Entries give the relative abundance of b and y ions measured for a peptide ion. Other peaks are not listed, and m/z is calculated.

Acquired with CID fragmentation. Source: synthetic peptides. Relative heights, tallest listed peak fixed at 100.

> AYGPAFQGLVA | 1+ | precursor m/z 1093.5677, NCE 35
1004.520	100 b10,
905.452	40 b9,
859.467	18 y9,
802.446	7 y8,
792.367	3 b8,
735.346	9 b7,
634.356	3 y6,
607.287	4 b6,
487.287	2 y5

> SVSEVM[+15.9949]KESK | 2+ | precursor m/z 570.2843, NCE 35
993.456	12 b9,
953.461	42 y8,
906.424	26 b8,
866.429	7 y7,
777.381	4 b7,
737.386	14 y6,
649.286	1 b6,
638.318	12 y5,
526.768	8 y9 2+,
502.251	4 b5,
497.232	4 b9 2+,
491.282	7 y4,
477.234	100 y8 2+,
453.715	1 b8 2+,
433.718	4 y7 2+,
403.182	5 b4,
369.197	3 y6 2+,
363.187	5 y3,
274.140	3 b3,
234.145	23 y2,
187.108	7 b2

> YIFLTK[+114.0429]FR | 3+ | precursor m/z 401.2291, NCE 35
665.373	12 y4,
638.355	1 b5,
564.325	4 y3,
537.307	3 b4,
519.808	6 y7 2+,
463.266	100 y6 2+,
440.750	1 b6 2+,
424.223	3 b3,
389.732	11 y5 2+,
333.190	8 y4 2+,
322.187	12 y2,
282.666	4 y3 2+,
277.155	24 b2,
175.119	2 y1

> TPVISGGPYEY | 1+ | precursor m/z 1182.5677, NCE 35
1081.520	5 y10,
1001.494	100 b10,
984.467	7 y9,
885.399	28 y8,
872.451	13 b9,
772.315	34 y7,
709.388	3 b8,
685.283	13 y6,
628.261	6 y5,
612.335	11 b7,
571.240	14 y4,
555.314	4 b6,
498.292	7 b5,
474.187	2 y3,
411.260	3 b4

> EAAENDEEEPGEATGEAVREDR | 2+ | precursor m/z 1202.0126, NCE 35
1658.630	2 b16,
1515.703	2 y14,
1386.661	18 y13,
1300.481	3 b12,
1232.587	2 y11,
1171.439	9 b11,
1137.491	23 y21 2+,
1103.544	16 y10,
1101.973	4 y20 2+,
1066.454	2 y19 2+,
1017.364	3 b9,
1001.933	9 y18 2+,
944.911	3 y17 2+,
931.459	3 y8,
887.398	100 y16 2+,
822.877	13 y15 2+,
758.355	19 y14 2+,
745.395	5 y6,
693.834	19 y13 2+,
645.308	4 y12 2+

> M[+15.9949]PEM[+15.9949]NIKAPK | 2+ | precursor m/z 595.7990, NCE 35
1044.485	4 b9,
947.432	16 b8,
946.503	32 y8,
876.395	35 b7,
670.425	5 y6,
556.382	2 y5,
522.281	3 y9 2+,
521.173	6 b4,
474.220	100 b8 2+,
443.298	4 y4,
438.701	46 b7 2+,
409.234	2 y7 2+,
315.203	1 y3,
245.095	19 b2,
244.166	6 y2

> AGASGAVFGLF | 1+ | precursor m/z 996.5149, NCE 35
925.478	5 y10,
831.436	100 b10,
797.419	4 y8,
718.352	10 b9,
710.387	2 y7,
661.330	18 b8,
653.366	3 y6,
582.329	7 y5,
514.262	13 b7,
483.260	4 y4,
415.194	3 b6,
344.156	1 b5

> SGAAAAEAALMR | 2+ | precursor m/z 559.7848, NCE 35
944.451	23 b11,
903.472	17 y9,
832.435	50 y8,
813.410	30 b10,
761.397	100 y7,
700.326	36 b9,
690.360	71 y6,
629.289	23 b8,
516.269	7 y11 2+,
490.281	41 y4,
487.758	8 y10 2+,
452.239	6 y9 2+,
429.209	30 b6,
419.243	52 y3,
416.721	2 y8 2+,
381.202	1 y7 2+,
358.172	34 b5,
306.159	34 y2,
287.135	15 b4,
216.098	12 b3,
175.119	12 y1

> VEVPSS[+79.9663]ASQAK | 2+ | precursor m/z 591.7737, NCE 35
1036.435	1 b10,
965.398	1 b9,
954.429	16 y9,
855.361	100 y8,
837.339	2 b8,
758.308	3 y7,
671.276	2 y6,
542.240	51 y10 2+,
504.278	3 y5,
477.718	46 y9 2+,
433.241	5 y4,
428.184	12 y8 2+,
425.239	1 b4,
346.208	2 y3,
328.187	30 b3,
229.118	48 b2

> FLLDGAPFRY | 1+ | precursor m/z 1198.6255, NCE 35
1017.552	9 b9,
825.389	2 y7,
710.362	100 y6,
653.341	1 y5,
582.303	3 y4

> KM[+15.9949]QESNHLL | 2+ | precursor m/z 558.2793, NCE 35
987.456	9 y8,
871.373	10 b7,
840.421	3 y7,
734.314	6 b6,
712.362	2 y6,
620.271	1 b5,
583.320	3 y5,
533.239	9 b4,
496.288	2 y4,
494.232	7 y8 2+,
492.732	100 b8 2+,
436.190	67 b7 2+,
404.196	4 b3,
382.245	5 y3,
276.138	1 b2,
245.186	4 y2

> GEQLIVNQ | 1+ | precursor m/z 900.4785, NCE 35
843.457	2 y7,
754.409	33 b7,
714.414	8 y6,
640.366	100 b6,
586.356	3 y5,
541.298	47 b5,
473.272	6 y4,
428.214	11 b4,
360.188	1 y3,
315.130	3 b3